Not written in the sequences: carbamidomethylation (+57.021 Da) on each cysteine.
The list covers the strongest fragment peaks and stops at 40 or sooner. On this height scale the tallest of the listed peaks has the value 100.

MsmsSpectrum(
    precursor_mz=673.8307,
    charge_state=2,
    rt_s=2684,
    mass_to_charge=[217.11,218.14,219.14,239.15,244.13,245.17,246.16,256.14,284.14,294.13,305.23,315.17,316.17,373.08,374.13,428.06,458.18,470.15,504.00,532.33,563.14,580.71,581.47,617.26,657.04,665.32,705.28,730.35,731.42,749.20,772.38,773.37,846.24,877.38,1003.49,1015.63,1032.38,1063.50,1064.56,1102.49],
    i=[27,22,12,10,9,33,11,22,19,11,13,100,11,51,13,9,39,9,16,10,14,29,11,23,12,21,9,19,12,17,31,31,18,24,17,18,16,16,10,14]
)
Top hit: WPWGDKFDPAK (prob. 0.99)
Calculated monoisotopic mass: 1345.6455 Da | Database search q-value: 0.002 | From protein: Uncharacterized protein YfmG (yfmG, O34722) | Protein's organism: Bacillus subtilis | Observed mass: 1345.647 Da | Termini: one end was not made by the enzyme | Residues the ladder does not order: G4-D5, K6-D8, A10-K11
Labelled peaks:
- y2, 218.14
- a2, 256.14
- b2, 284.14
- y3, 315.17
- b3, 470.15
- y9++, 532.33
- y10++, 580.71
- y6, 705.28
- y8, 877.38
- b8, 1032.38
- y9, 1063.50
- y9 iso1, 1064.56

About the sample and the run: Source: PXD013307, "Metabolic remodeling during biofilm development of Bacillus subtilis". The sample was prepared from Bacillus subtilis subsp. subtilis NCIB 3610 = ATCC 6051 = DSM 10. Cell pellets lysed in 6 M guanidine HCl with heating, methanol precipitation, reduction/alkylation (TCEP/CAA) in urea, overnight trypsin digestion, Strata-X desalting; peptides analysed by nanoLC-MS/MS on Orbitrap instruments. Protease for the digest: trypsin. Acquired with HCD fragmentation. Low-resolution MS/MS; allow 0.5 m/z on fragment masses.